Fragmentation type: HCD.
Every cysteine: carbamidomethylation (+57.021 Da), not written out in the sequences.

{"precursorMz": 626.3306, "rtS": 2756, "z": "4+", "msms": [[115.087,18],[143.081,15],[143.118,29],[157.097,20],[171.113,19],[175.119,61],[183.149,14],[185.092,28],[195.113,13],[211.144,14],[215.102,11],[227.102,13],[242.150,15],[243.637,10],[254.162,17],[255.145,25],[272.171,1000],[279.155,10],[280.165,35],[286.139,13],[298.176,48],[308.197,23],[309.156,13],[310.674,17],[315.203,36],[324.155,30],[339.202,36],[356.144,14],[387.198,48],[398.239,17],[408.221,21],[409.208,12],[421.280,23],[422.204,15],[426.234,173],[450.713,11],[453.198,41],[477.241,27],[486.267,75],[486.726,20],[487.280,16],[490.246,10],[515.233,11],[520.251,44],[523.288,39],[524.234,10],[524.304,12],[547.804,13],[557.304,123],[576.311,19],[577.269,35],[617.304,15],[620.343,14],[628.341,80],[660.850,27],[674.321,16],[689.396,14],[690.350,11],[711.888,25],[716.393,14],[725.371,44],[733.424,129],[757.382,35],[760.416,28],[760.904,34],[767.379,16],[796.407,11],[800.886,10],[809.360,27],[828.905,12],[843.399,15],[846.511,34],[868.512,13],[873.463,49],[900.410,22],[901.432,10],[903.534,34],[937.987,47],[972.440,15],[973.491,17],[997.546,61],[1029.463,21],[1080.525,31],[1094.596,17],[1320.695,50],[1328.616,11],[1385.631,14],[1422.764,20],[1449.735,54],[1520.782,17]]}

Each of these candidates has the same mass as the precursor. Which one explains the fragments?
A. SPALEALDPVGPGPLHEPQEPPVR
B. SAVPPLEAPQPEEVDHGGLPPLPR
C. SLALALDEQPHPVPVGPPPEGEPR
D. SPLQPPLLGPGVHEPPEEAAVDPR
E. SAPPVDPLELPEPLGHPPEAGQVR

D: SPLQPPLLGPGVHEPPEEAAVDPR. Series b and y, matched ions: 2 for A, 2 for B, 2 for C, 24 for D and 1 for E.

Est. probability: 98%
Interpreted peaks:
y1	175.12
y2	272.17
y3	387.20
y4	486.27
y4²⁺	243.64
y5	557.30
y5²⁺	279.16
y6	628.34
y7	757.38
y10	1080.53
y16²⁺	828.91
b2	185.09
b3	298.18
b4	426.23
b5	523.29
b6	620.34
b7	733.42
b8	846.51
b9	903.53
b14	1422.76
b14²⁺	711.89
b15²⁺	760.42
b17²⁺	873.46
b18²⁺	937.99
y2-H2O	254.16
y2-NH3	255.15
y12-H2O	1328.62
b3-H2O	280.17
b4-H2O	408.22
b4-NH3	409.21
b7-NH3	716.39
a2	157.10
a4	398.24
int AA-CO	115.09
int AA	143.08
int LG-CO	143.12
int LG	171.11
int PL-CO	183.15
int PP	195.11
int PL	211.14
int VD	215.10
int EP	227.10
int LQ	242.15
int AVD	286.14
int PPL	308.20
int EPP	324.16
int PLQ	339.20
int PEE	356.14
int PPLL	421.28
int EPPE	453.20
int PGVHE	520.25
int PPEEA	524.23
int PGVHEP	617.30